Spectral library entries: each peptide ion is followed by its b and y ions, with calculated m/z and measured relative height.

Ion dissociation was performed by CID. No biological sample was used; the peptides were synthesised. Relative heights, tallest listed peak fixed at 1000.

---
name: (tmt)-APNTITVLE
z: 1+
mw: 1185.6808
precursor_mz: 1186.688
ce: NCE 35
masses: [1039.635,926.551,886.488,827.482,726.435,613.351,512.303]
heights: [1000,930,140,490,380,160,40]
assignment: ["b8","b7","y8","b6","b5","b4","b3"]

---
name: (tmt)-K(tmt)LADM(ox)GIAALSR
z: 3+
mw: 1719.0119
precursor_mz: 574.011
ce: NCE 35
masses: [834.450,673.399,517.309,443.792,386.278]
heights: [182,91,91,1000,91]
assignment: ["y8","b9++","y5","b4++","b3++"]

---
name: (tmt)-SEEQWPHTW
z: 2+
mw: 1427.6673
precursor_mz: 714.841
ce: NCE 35
masses: [1123.537,986.478,983.437,889.425,854.394,726.336,703.346,612.796,575.287,562.272,540.257,446.245,443.204,306.145]
heights: [90,50,20,1000,20,20,180,770,110,470,260,50,50,50]
assignment: ["b7","b6","y7","b5","y6","y5","b4","b8++","b3","b7++","y4","b2","y3","y2"]

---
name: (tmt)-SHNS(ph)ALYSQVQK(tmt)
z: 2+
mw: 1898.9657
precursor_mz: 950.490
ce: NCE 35
masses: [1583.778,1524.705,1446.719,1396.646,1332.676,1297.578,1169.519,1165.678,1094.641,1082.487,981.557,919.424,818.493,806.340,792.393,762.856,735.302,731.461,723.863,698.827,649.292,603.403,585.263,568.304,547.824,541.747,504.334,460.215,454.261,376.276,317.202]
heights: [40,170,60,190,90,50,30,1000,400,420,850,510,910,80,100,50,50,240,20,100,20,280,30,320,30,20,370,20,210,380,110]
assignment: ["y11","b11","y10","b10","y9","b9","b8","y8","y7","b7","y6","b6","y5","b5","y11++","b11++","b4","y4","y10++","b10++","b9++","y3","b8++","b3","y7++","b7++","y2","b6++","b2","y1","b1"]

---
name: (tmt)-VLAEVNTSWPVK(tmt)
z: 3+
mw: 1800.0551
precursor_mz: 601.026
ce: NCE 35
masses: [1229.673,1043.593,956.561,855.514,845.508,758.476,741.471,642.402,580.337,572.397,530.803,513.360,475.344,473.782,379.742,376.276,329.239,286.702]
heights: [60,90,50,30,20,80,50,50,90,1000,30,230,50,20,130,120,10,240]
assignment: ["b9","b8","b7","b6","y5","y4","b5","b4","y8++","y3","y7++","b3","y2","y6++","y4++","y1","b1","y3++"]

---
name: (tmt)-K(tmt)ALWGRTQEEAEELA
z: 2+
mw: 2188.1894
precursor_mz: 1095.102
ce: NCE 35
masses: [1602.776,1531.739,1528.900,1418.655,1399.857,1232.575,1175.554,1170.751,1050.578,1014.650,994.036,957.629,929.515,864.994,829.475,771.549,764.954,700.432,658.465,588.281,587.428]
heights: [60,30,10,50,10,60,10,10,290,20,1000,50,290,140,260,60,150,40,40,10,70]
assignment: ["y14","y13","b9","y12","b8","y11","y10","b6","b14++","b5","b13++","b4","b12++","b11++","b10++","b3","b9++","b8++","b2","y10++","b1"]

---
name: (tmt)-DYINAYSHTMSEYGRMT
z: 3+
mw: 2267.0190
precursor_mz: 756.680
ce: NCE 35
masses: [1299.546,1212.514,1193.579,1075.455,1074.988,1056.520,1009.467,974.407,969.488,962.422,931.417,902.906,880.890,843.367,824.348,821.374,806.425,767.327,735.387,731.808,713.337,650.276,647.817,627.292,621.345,606.760,597.293,508.260,487.707,464.229,407.207,345.197]
heights: [30,45,15,194,30,403,90,269,672,194,104,104,45,313,30,104,194,30,1000,224,164,90,612,343,104,90,179,75,30,45,15,254]
assignment: ["y11","y10","b8","y9","b16++","b7","b15++","y8","b6","y16++","b14++","b13++","y15++","y7","y14++","b12++","b5","y13++","b4","y12++","b10++","y11++","b9++","y5","b3","y10++","b8++","b2","y8++","y4","y3","b1"]

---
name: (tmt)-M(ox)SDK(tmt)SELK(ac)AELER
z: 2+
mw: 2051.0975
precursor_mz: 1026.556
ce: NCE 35
masses: [1877.993,1748.950,1675.906,1635.866,1588.874,1506.824,1473.847,1435.787,1265.681,1152.597,1116.589,1029.557,939.500,936.522,900.515,874.979,838.457,818.437,794.941,787.431,753.916,737.427,718.397,633.344,617.325,579.265,546.288,515.282,464.238,417.246,377.206]
heights: [120,10,70,80,30,20,600,50,30,90,90,20,120,50,270,60,230,60,80,90,10,1000,20,10,90,200,60,350,10,150,40]
assignment: ["b12","b11","y12","b10","y11","b9","y10","b8","b7","b6","y9","y8","b12++","b4","y7","b11++","y12++","b10++","y11++","y6","b9++","y10++","b8++","b7++","y5","b3","y4","y8++","b2","y3","b1"]

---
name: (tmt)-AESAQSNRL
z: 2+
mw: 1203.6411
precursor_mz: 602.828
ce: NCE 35
masses: [917.453,904.448,803.410,775.406,716.378,688.374,588.319,537.281,517.282,489.278,430.250,402.246,301.207]
heights: [167,222,167,500,500,167,333,1000,167,111,444,111,111]
assignment: ["b7","y8","b6","y7","b5","y6","b4","b8++","b3","y4","b2","y3","b1"]

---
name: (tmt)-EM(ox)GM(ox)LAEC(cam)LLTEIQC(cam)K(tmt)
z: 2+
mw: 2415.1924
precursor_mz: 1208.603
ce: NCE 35
masses: [1752.842,1706.902,1593.818,1522.781,1409.668,1393.738,1296.583,1233.707,1120.623,1023.469,1007.539,906.492,894.426,777.449,664.365,536.306,376.276]
heights: [125,125,375,375,125,625,125,375,625,250,1000,500,125,750,625,500,125]
assignment: ["b13","y12","y11","y10","b10","y9","b9","y8","y7","b7","y6","y5","b6","y4","y3","y2","y1"]